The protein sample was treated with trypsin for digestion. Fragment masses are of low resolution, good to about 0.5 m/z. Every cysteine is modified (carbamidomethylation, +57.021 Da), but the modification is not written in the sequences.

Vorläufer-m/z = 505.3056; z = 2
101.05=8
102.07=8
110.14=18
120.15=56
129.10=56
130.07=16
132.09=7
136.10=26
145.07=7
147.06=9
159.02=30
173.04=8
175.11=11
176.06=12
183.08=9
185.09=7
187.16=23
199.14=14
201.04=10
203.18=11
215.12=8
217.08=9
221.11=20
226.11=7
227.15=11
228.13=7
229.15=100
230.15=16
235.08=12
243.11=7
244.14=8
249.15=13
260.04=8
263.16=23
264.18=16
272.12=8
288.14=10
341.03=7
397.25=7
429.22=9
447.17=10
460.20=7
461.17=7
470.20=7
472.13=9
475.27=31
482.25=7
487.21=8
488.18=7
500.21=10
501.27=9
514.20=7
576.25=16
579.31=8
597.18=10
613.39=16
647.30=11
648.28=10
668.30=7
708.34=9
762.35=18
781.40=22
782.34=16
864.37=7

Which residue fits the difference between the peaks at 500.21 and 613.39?
The spacing comes out at 113.18. That corresponds to leucine or isoleucine (L/I), residue mass 113.08.

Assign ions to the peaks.
Imm-H 110.14, y1-H2O+ 129.10, y1+ 147.06, a2+ 201.04, b2+ 229.15, a3+ 272.12, y3+ 397.25, b5-H2O+ 482.25, b5+ 500.21, b6+ 613.39, b7-H2O+ 708.34, y7+ 781.40

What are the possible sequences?
EVASIILHK - 85%

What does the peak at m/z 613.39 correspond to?
The identity of the m/z 613.39 peak is b6+: the first 6 residues (EVASII), charge 1+.

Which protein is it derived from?
Serine protease 55 (PRSS55, Q6UWB4), residues 138 to 146.

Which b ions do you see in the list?
b2, b5 and b6.